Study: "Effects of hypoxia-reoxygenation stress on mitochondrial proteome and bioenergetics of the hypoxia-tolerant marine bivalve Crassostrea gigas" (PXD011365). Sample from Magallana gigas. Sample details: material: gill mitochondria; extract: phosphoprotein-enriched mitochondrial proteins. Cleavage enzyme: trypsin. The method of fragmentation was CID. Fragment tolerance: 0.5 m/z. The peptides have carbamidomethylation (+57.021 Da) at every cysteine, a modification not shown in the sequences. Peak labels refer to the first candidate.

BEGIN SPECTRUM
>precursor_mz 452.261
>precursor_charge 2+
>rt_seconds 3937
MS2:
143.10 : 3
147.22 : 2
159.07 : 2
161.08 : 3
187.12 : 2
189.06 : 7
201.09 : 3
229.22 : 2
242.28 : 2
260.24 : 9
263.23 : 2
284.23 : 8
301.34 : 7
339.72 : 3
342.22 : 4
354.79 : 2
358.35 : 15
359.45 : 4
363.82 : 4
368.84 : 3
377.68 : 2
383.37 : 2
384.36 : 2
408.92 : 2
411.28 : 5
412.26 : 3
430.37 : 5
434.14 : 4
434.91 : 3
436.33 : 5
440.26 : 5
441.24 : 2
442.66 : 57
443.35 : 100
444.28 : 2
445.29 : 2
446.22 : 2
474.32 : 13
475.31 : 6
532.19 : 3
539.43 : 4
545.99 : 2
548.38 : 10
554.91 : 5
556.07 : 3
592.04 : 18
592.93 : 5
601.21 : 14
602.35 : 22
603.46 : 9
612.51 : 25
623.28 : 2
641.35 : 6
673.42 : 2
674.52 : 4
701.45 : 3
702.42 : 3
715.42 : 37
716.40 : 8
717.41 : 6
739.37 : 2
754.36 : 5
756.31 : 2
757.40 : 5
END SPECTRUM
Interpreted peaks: 147.22 (y1 +K), 260.24 (y2 +L), 474.32 (y4 +DV), 602.35 (y5 +Q), 715.42 (y6 +I), 358.35 (y6^2+), 189.06 (b2 +ST), 430.37 (b4 +IQ), 757.40 (b7 +DVL), 342.22 (y3-NH3), 284.23 (b3-H2O), 739.37 (b7-H2O), 161.08 (a2), 443.35 (parent-H2O^2+), 475.31 (y4 13C), 603.46 (y5 13C), 716.40 (y6 13C)
Match: STIQDVLK
Probability: 0.99
Competing matches: none
Formula: C39H70N10O14; Calculated mass: 902.5073 Da; Share of listed intensity explained: 50%; Bonds covered: 5 of 7; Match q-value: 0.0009; Order not shown by the fragments: S1-T2, D5-V6